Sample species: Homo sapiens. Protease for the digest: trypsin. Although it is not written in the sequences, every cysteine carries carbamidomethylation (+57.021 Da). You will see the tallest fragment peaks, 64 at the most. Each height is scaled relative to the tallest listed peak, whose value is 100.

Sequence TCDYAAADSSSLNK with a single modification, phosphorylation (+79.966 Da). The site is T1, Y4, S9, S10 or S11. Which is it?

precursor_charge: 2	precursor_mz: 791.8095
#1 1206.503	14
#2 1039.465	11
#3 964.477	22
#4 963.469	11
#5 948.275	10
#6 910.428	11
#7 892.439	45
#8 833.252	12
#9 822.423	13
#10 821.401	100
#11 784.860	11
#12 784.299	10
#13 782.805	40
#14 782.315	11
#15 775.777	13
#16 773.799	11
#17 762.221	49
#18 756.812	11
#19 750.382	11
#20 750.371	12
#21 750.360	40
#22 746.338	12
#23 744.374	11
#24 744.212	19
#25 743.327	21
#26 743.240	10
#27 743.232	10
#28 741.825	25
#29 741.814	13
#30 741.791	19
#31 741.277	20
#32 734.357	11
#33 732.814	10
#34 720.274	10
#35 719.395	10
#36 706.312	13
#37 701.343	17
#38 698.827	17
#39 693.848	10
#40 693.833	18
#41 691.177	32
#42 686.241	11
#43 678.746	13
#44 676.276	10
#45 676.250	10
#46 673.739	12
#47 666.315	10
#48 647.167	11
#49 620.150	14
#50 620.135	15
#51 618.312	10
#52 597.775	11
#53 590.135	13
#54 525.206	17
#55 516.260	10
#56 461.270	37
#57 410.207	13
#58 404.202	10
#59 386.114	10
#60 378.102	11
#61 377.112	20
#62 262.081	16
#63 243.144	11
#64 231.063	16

Checked against b2+ at 262.081, b3+ at 377.112 and y13++ at 741.277: Y4 fits, no fit for T1. Compatible with b6+ at 762.221, y8+ at 821.401 and y9+ at 892.439: Y4. Not compatible: S9. What is seen for b6+ at 762.221, y8+ at 821.401 and y9+ at 892.439 fits Y4 and does not fit S10. The modification is assigned to Y4: TCDY(+79.97)AAADSSSLNK.

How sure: 0.99
Assigned peaks:
461.27,y4+
750.36,y7+
821.40,y8+
892.44,y9+
963.47,y10+
1206.50,y11+
741.28,y13++
262.08,b2+
377.11,b3+
620.14,b4+
691.18,b5+
762.22,b6+
833.25,b7+
948.28,b8+
243.14,y2-H2O+
618.31,y6-NH3+
744.21,b6-H2O+
782.81,parent-H2O++